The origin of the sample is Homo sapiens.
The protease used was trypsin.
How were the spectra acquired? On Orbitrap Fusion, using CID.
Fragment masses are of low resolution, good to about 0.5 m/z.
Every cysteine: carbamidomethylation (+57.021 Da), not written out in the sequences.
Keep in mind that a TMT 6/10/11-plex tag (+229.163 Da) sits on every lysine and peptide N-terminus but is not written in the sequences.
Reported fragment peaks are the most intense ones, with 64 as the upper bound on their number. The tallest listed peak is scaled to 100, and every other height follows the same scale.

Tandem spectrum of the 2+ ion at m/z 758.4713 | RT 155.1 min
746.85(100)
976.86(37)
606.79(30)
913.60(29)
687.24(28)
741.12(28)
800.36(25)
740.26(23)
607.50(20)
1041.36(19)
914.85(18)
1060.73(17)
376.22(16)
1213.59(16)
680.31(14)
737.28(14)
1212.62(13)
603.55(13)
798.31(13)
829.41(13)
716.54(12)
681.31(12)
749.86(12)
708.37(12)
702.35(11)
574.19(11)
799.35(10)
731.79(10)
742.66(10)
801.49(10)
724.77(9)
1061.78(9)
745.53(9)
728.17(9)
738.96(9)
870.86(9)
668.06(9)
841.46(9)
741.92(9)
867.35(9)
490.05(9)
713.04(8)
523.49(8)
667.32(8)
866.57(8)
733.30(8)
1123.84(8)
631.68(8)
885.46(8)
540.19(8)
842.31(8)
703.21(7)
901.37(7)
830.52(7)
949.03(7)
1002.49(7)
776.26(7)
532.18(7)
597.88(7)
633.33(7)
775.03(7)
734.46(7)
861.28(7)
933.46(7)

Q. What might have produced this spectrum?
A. YFFLLNLK
Probability correct: 99%

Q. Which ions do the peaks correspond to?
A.
- 376.22: y1
- 540.19: b2
- 603.55: y3
- 687.24: b3
- 716.54: y4
- 800.36: b4
- 801.49: b4 M+1
- 829.41: y5
- 830.52: y5 M+1
- 885.46: a5
- 913.60: b5
- 976.86: y6
- 1123.84: y7

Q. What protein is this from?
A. BLOC-2 complex member HPS5 (HPS5, Q9UPZ3), residues 781 to 788.